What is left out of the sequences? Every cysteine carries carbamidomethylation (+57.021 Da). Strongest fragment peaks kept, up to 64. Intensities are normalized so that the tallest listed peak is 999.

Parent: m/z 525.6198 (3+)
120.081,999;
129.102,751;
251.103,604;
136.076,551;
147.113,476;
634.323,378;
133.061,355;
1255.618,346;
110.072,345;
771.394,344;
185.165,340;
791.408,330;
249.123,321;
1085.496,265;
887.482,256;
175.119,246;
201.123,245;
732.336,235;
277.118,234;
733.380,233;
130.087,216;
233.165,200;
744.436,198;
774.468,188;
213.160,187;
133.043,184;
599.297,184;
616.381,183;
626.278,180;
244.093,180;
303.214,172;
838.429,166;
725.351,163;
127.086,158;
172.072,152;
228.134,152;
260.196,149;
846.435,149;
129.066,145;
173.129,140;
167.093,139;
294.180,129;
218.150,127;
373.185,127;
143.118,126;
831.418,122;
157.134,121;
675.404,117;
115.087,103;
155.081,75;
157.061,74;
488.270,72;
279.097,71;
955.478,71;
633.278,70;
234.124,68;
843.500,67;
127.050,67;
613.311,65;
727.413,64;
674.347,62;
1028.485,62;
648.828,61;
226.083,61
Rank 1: GYHGFAVVQAIEKR
How sure: fairly confident, 90%
PTMs: none | Theoretical neutral mass: 1573.8365 Da | Error: +0.7 ppm | Explained intensity: 27% | Bond coverage: 6 of 13 | Protein: Gamma-glutamyltransferase (NEMVEDRAFT_v1g112072, A7SBB1) | Measured neutral mass: 1573.838 Da | Order not fixed by the main ion series: G1-A6, A10-E12
Peak labels:
120.081,999 [imm(F)];
129.102,751 [n/a];
251.103,604 [n/a];
136.076,551 [imm(Y)];
147.113,476 [n/a];
634.323,378 [n/a];
133.061,355 [n/a];
1255.618,346 [b12-NH3];
110.072,345 [imm(H)];
771.394,344 [n/a];
185.165,340 [n/a];
791.408,330 [n/a];
249.123,321 [n/a];
1085.496,265 [n/a];
887.482,256 [n/a];
175.119,246 [y1];
201.123,245 [n/a];
732.336,235 [b7];
277.118,234 [n/a];
733.380,233 [n/a];
130.087,216 [n/a];
233.165,200 [n/a];
744.436,198 [y6];
774.468,188 [n/a];
213.160,187 [n/a];
133.043,184 [n/a];
599.297,184 [n/a];
616.381,183 [y5];
626.278,180 [n/a];
244.093,180 [n/a];
303.214,172 [y2];
838.429,166 [n/a];
725.351,163 [n/a];
127.086,158 [n/a];
172.072,152 [n/a];
228.134,152 [n/a];
260.196,149 [n/a];
846.435,149 [n/a];
129.066,145 [n/a];
173.129,140 [n/a];
167.093,139 [n/a];
294.180,129 [n/a];
218.150,127 [n/a];
373.185,127 [n/a];
143.118,126 [n/a];
831.418,122 [b8];
157.134,121 [n/a];
675.404,117 [n/a];
115.087,103 [n/a];
155.081,75 [n/a];
157.061,74 [n/a];
488.270,72 [n/a];
279.097,71 [n/a];
955.478,71 [n/a];
633.278,70 [b6];
234.124,68 [n/a];
843.500,67 [y7];
127.050,67 [n/a];
613.311,65 [n/a];
727.413,64 [y6-NH3];
674.347,62 [n/a];
1028.485,62 [n/a];
648.828,61 [n/a];
226.083,61 [n/a]

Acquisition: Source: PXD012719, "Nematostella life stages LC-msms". Species: Nematostella vectensis. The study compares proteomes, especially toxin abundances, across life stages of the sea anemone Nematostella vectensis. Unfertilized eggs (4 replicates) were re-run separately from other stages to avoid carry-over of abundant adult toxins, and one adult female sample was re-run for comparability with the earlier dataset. Digestion was done with trypsin. Analysis was carried out on Q Exactive. Processing: isotope clusters collapsed and converted to charge 1; other peaks left as measured.